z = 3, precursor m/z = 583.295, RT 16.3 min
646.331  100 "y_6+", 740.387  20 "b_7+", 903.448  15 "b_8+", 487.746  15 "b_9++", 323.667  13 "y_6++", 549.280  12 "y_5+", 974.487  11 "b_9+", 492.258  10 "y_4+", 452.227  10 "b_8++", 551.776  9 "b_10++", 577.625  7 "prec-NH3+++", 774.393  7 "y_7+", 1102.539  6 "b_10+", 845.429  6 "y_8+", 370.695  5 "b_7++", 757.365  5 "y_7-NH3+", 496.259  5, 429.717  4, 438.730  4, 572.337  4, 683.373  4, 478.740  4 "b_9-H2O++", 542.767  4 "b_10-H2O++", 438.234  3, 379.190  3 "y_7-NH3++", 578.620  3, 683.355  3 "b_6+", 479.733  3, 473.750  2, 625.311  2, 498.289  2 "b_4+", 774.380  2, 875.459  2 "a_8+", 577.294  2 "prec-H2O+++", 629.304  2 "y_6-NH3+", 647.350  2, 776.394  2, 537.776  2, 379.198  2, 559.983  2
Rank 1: RPPFGQGYAQPGPGYR
Match probability: 99%
Modified residues: none; Share of listed intensity explained: 85%; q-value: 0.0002; Source protein: TFG protein (Tfg, Q9Z1A1); Protein positions: 382-397; Order taken from the database: R1-F4, G5-Q6, P13-R16

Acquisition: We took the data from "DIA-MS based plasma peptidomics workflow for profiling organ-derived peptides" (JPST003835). The biological source of the sample is Mus musculus. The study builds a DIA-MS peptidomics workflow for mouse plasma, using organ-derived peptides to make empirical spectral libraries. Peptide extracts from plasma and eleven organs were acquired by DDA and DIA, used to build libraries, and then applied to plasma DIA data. Recorded for this sample: material: kidney; extract: endogenous peptide extract. The peptides were not produced by a protease digestion step. The experiment used timsTOF HT as its mass spectrometer.